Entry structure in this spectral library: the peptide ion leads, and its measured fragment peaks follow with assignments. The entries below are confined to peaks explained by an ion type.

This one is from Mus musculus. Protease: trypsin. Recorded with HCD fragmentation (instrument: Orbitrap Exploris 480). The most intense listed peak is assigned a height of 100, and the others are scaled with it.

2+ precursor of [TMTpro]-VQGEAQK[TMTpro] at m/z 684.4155
964.545	50 <y6>
947.517	19 <y6-NH3>
946.536	9 <y6-H2O>
917.507	31 <b6>
889.514	7 <a6>
836.484	52 <y5>
789.448	38 <b5>
779.463	14 <y4>
761.454	9 <y4-H2O>
718.410	51 <b4>
690.416	17 <a4>
675.903	9 <parent-NH3(2+)>
650.420	49 <y3>
589.367	16 <b3>
579.383	34 <y2>
562.356	8 <y2-NH3>
561.373	6 <a3>
532.345	40 <b2>
451.323	58 <y1>
404.285	100 <b1>
376.290	46 <a1>
305.216	60 <cleaved tag>
Estimated confidence: firm

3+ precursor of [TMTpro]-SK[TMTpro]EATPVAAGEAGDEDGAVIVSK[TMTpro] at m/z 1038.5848
1463.887	9 <b9>
1395.768	9 <y11 13C2>
1394.761	9 <y11 13C>
1393.760	7 <y11>
1392.843	12 <b8>
1321.809	14 <b7>
1125.684	33 <b5>
1124.580	8 <b18-NH3(2+)>
1107.676	8 <b5-H2O>
1097.692	8 <a5>
1092.669	8 <y8>
1024.636	25 <b4>
977.638	24 <y7>
953.597	12 <b3>
947.025	6 <b14(2+)>
849.579	25 <y5>
825.977	27 <b11(2+) 13C>
825.478	17 <b11(2+)>
761.457	17 <b10(2+) 13C>
760.954	14 <b10(2+)>
750.510	63 <y4>
732.445	18 <b9(2+)>
696.926	32 <b8(2+)>
661.908	52 <b7(2+) 13C>
661.407	50 <b7(2+)>
637.424	89 <y3>
611.873	7 <b6(2+)>
563.346	58 <b5(2+)>
554.842	10 <b5-H2O(2+) 13C>
554.341	9 <b5-H2O(2+)>
538.356	100 <y2>
513.323	14 <b4(2+) 13C>
512.823	13 <b4(2+)>
477.805	9 <b3(2+) 13C>
477.304	9 <b3(2+)>
451.323	62 <y1>
305.216	22 <cleaved tag>
244.095	8 <internal-AGD>
Estimated confidence: firm

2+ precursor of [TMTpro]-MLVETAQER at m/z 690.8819
949.543	17 <b6>
945.506	40 <y8>
931.532	11 <b6-H2O>
878.503	22 <b5>
860.492	11 <b5-H2O>
832.422	25 <y7>
777.455	42 <b4>
733.352	24 <y6>
681.877	9 <parent-H2O(2+)>
648.412	41 <b3>
604.309	74 <y5>
587.282	7 <y5-NH3>
549.343	54 <b2>
521.348	8 <a2>
503.261	10 <y4>
436.258	50 <b1>
432.223	8 <y3>
415.196	9 <y3-NH3>
408.263	19 <a1>
305.216	25 <cleaved tag>
304.164	13 <y2>
287.137	13 <y2-NH3>
175.120	100 <y1>
158.093	24 <y1-NH3>
Estimated confidence: firm